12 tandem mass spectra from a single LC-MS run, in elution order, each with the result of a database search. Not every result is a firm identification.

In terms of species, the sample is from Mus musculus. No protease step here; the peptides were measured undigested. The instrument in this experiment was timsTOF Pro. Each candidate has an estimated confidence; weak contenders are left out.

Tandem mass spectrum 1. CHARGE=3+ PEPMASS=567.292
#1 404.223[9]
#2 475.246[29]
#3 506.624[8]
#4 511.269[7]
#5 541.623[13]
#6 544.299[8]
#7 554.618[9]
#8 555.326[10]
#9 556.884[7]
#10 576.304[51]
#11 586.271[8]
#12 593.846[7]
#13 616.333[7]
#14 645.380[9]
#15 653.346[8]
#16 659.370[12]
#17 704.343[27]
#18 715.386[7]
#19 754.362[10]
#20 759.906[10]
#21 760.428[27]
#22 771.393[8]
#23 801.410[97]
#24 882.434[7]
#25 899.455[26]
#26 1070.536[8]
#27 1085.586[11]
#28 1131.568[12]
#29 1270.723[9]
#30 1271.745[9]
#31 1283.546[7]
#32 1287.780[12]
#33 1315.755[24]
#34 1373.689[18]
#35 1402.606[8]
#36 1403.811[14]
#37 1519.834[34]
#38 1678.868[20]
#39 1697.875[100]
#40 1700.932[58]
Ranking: {"GKQLQSEQPQTAAARS": "90%"}
Formula: C69H118N24O26
Matched intensity: 28%
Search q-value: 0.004
Order not fixed by the main ion series: G1-Q5, S6-E7, P9-Q10, T11-A12, A13-S16
What each peak is: {"404.22": "y(4)", "555.33": "b(5)", "576.30": "y(6)", "754.36": "b(7)-17", "771.39": "b(7)", "801.41": "y(8)", "882.43": "b(8)-17", "899.46": "b(8)"}

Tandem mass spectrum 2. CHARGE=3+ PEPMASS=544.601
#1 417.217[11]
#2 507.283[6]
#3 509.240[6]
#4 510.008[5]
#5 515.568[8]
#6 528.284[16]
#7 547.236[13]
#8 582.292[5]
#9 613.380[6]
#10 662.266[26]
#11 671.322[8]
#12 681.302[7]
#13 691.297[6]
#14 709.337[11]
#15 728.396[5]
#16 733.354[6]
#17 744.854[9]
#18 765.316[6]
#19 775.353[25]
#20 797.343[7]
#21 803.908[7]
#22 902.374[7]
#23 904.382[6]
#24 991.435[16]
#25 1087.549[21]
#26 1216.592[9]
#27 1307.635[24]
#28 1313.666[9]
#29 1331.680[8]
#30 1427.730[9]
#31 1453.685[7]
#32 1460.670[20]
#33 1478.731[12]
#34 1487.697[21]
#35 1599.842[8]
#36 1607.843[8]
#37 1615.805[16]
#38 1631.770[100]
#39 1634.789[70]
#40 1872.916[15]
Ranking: {"RDQKLSELDDRADA": "90%"}
Formula: C65H110N22O27
Matched intensity: 20%
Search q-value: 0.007
Order not fixed by the main ion series: R1-K4, D10-A12, D13-A14
What each peak is: {"528.28": "b(4)", "547.24": "y(5)", "662.27": "y(6)", "728.40": "b(6)", "775.35": "y(7)", "904.38": "y(8)", "991.44": "y(9)", "1427.73": "b(12)"}

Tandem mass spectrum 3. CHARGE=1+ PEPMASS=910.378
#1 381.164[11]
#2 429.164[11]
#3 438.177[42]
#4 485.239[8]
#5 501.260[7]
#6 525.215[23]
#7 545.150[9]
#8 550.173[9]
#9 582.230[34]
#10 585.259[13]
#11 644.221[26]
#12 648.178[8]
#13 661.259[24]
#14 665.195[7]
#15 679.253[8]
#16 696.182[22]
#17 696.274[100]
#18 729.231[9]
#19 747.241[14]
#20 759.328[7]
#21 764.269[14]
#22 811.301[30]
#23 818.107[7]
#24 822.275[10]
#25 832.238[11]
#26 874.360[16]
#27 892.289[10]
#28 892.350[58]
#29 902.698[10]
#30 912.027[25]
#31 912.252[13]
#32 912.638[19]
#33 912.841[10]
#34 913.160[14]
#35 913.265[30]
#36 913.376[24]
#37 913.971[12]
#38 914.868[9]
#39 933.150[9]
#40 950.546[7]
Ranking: {"VDNGSGMCK": "99%"}
Formula: C34H59N11O14S2
Matched intensity: 53%
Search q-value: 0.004
Order not fixed by the main ion series: none
What each peak is: {"381.16": "y(3)", "438.18": "y(4)", "525.22": "y(5)", "582.23": "y(6)", "644.22": "b(7)-17", "661.26": "b(7)", "679.25": "y(7)-17", "696.27": "y(7)", "747.24": "b(8)-17", "764.27": "b(8)", "811.30": "y(8)", "892.35": "parent-18"}

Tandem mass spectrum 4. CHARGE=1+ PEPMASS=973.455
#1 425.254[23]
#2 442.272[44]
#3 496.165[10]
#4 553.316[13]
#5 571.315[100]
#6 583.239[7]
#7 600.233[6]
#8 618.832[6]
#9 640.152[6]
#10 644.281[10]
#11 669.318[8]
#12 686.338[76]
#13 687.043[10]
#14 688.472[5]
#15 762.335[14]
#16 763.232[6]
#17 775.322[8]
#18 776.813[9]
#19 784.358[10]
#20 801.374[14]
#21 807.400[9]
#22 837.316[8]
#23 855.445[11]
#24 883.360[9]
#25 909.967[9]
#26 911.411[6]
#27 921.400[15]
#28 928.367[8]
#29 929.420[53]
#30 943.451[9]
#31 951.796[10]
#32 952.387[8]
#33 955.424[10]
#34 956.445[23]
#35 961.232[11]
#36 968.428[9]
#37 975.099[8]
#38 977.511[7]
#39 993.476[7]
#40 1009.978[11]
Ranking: {"TADDEPLGR": "95%"}
Formula: C39H64N12O17
Matched intensity: 50%
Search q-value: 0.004
Order not fixed by the main ion series: T1-A2, P6-R9
What each peak is: {"425.25": "y(4)-17", "442.27": "y(4)", "553.32": "y(5)-18", "571.32": "y(5)", "669.32": "y(6)-17", "686.34": "y(6)", "784.36": "y(7)-17", "801.37": "y(7)", "956.45": "parent-17"}

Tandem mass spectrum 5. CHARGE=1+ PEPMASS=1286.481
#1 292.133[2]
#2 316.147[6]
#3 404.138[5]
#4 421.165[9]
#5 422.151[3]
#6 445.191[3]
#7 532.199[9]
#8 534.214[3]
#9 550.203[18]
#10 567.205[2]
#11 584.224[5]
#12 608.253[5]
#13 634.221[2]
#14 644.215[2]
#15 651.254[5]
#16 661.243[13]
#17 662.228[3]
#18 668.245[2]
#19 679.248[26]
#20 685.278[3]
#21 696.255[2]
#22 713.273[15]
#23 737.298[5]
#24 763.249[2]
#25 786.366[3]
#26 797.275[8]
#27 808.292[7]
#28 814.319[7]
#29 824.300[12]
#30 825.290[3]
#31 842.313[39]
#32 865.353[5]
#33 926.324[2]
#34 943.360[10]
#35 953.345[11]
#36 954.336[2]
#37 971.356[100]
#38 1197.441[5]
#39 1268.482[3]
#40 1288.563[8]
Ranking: {"EEYQEYEPEA": "90%"}
Formula: C56H75N11O24
Matched intensity: 78%
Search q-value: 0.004
Order not fixed by the main ion series: E1-Y3, P8-E9
What each peak is: {"316.15": "y(3)", "421.17": "internal-EYQ", "422.15": "b(3)", "445.19": "y(4)", "550.20": "b(4)", "608.25": "y(5)", "651.25": "a(5)", "661.24": "b(5)-18", "662.23": "b(5)-17", "679.25": "b(5)", "737.30": "y(6)", "814.32": "a(6)", "824.30": "b(6)-18", "825.29": "b(6)-17", "842.31": "b(6)", "865.35": "y(7)", "943.36": "a(7)", "953.35": "b(7)-18", "954.34": "b(7)-17", "971.36": "b(7)", "1197.44": "b(9)", "1268.48": "parent-18"}

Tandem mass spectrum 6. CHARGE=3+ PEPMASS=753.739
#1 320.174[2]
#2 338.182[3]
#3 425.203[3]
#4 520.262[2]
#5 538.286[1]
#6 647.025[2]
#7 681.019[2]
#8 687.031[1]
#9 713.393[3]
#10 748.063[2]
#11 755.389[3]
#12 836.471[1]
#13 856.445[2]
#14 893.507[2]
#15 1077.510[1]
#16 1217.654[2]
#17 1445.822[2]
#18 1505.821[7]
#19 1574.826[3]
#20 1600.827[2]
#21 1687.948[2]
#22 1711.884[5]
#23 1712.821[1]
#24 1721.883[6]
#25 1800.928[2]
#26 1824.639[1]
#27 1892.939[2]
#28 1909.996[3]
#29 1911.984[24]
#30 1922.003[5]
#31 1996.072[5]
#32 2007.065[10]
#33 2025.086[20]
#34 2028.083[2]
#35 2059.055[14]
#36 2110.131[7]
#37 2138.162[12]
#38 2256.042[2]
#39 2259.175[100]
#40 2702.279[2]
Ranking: no peptide assigned

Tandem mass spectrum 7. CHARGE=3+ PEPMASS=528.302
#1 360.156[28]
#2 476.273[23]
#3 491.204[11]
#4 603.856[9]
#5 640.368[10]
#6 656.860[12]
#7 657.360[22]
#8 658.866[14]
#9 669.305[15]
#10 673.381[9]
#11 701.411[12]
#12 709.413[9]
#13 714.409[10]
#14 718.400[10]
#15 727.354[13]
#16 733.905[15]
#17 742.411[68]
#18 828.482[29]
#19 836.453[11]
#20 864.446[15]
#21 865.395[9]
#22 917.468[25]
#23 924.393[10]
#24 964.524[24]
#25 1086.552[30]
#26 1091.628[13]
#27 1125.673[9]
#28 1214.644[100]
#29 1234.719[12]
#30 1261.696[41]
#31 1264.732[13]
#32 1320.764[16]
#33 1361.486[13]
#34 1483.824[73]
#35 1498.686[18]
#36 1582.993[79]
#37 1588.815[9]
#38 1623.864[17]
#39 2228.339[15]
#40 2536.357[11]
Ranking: {"VGIVKEEQLKVHGF": "90%"}
Formula: C73H119N19O20
Matched intensity: 43%
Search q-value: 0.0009
Order not fixed by the main ion series: Q8-G13
What each peak is: {"476.27": "y(12)^3", "603.86": "b(11)-17^2", "657.36": "y(11)^2", "709.41": "b(13)^2", "733.91": "y(13)-17^2", "742.41": "y(13)^2", "828.48": "y(7)", "1086.55": "y(9)", "1214.64": "y(10)", "1483.82": "y(13)"}

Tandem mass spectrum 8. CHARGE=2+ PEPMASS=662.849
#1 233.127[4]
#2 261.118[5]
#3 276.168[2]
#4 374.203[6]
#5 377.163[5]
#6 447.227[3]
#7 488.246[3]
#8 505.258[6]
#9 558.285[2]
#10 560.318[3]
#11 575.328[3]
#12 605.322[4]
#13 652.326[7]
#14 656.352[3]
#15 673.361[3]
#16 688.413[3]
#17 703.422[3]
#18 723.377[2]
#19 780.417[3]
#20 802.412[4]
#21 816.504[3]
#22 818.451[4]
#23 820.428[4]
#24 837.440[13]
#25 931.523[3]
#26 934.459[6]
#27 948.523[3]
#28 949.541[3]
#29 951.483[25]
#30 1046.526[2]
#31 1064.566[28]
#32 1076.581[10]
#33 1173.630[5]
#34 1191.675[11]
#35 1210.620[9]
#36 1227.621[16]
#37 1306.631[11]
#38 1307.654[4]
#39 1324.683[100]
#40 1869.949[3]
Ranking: {"PYINGKFKKDD": "99%"}
Formula: C61H93N15O18
Matched intensity: 74%
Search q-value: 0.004
Order not fixed by the main ion series: K9-D11
What each peak is: {"233.13": "a(2)", "261.12": "b(2)", "276.17": "internal-KF", "374.20": "b(3)", "377.16": "y(3)", "488.25": "b(4)", "505.26": "y(4)", "652.33": "y(5)", "673.36": "b(6)", "780.42": "y(6)", "802.41": "b(7)-18", "820.43": "b(7)", "837.44": "y(7)", "934.46": "y(8)-17", "948.52": "b(8)", "951.48": "y(8)", "1064.57": "y(9)", "1173.63": "b(10)-18", "1227.62": "y(10)", "1324.68": "parent"}

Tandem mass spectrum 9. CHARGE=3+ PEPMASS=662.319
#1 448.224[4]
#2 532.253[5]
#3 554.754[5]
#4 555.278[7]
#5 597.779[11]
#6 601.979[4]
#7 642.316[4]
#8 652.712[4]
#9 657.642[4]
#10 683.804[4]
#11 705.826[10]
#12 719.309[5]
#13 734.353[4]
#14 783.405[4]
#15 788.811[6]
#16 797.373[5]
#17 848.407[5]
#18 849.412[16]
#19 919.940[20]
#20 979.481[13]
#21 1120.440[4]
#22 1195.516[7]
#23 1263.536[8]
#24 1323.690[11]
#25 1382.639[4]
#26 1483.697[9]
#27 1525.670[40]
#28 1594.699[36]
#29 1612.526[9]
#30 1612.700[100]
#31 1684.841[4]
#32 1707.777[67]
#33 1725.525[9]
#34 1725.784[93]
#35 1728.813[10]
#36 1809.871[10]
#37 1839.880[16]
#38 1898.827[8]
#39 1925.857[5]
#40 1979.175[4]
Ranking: {"RMPFPVNHGASSEDSLLQ": "90%"}
Formula: C85H133N25O28S
Matched intensity: 65%
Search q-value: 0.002
Order not fixed by the main ion series: R1-H8, G9-E13
What each peak is: {"448.22": "internal-PVNH", "705.83": "b(13)^2", "919.94": "b(17)^2", "979.48": "b(8)", "1525.67": "b(14)", "1594.70": "b(15)-18", "1612.70": "b(15)", "1707.78": "b(16)-18", "1725.78": "b(16)"}

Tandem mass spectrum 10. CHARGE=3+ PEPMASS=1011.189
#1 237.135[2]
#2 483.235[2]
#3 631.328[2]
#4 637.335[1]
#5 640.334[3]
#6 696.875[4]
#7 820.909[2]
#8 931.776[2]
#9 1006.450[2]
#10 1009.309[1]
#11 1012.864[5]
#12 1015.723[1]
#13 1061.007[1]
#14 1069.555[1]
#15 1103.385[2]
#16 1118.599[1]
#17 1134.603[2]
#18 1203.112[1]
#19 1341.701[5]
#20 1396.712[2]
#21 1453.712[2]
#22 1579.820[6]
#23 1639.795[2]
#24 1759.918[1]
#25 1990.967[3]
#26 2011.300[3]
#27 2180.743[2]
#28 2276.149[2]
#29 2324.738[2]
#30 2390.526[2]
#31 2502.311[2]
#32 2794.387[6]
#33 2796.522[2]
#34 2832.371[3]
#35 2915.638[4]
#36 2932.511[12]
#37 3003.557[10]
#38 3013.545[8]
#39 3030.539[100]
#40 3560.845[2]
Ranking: {"HVLKHPFFWSLEKQLQFFQDVSDR": "60%", "another sequence or form": "40%"}
What each peak is: {"237.14": "b(2)", "631.33": "b(10)-18^2", "640.33": "b(10)^2", "696.88": "b(11)^2", "1639.80": "y(13)", "1759.92": "b(14)-18"}

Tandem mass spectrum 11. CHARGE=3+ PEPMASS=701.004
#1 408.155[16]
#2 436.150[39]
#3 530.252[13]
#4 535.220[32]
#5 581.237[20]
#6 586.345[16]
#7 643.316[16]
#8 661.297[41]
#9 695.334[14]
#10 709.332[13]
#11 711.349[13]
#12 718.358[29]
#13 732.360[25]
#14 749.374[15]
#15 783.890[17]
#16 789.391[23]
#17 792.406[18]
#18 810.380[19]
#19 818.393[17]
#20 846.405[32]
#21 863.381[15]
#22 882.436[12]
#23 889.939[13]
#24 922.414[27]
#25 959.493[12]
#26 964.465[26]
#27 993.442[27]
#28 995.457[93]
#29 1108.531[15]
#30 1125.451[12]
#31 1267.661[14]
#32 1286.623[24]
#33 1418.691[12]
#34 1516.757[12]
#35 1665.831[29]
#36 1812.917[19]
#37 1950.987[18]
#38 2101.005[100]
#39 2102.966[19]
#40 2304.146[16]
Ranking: {"[Acetyl]-MDFVMKQALGGATKDMGKM": "99%"}
Formula: C89H149N23O27S4
Matched intensity: 51%
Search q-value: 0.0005
Order not fixed by the main ion series: K6-Q7, G10-A12, M16-M19
What each peak is: {"408.16": "a(3)", "436.15": "b(3)", "535.22": "b(4)", "581.24": "y(5)", "643.32": "y(18)^3", "695.33": "parent-17^3", "709.33": "y(6)", "718.36": "y(14)^2", "783.89": "y(15)^2", "810.38": "y(7)", "818.39": "b(15)^2", "922.41": "b(7)", "964.47": "y(18)^2", "993.44": "b(8)", "995.46": "y(10)", "1108.53": "y(11)", "1418.69": "y(14)-17", "1665.83": "y(16)", "1812.92": "y(17)"}

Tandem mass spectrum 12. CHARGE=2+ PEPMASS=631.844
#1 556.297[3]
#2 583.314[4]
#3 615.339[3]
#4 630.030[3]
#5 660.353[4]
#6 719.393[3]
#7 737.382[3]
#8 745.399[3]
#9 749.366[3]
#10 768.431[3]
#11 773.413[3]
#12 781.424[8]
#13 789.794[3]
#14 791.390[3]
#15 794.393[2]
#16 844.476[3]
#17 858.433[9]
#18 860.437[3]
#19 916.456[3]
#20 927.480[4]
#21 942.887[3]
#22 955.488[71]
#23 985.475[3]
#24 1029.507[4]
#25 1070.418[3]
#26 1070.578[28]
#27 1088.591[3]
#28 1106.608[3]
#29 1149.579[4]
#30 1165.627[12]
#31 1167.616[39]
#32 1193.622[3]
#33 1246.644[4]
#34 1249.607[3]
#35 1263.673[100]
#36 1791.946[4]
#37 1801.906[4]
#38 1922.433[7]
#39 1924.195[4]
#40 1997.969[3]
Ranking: unidentified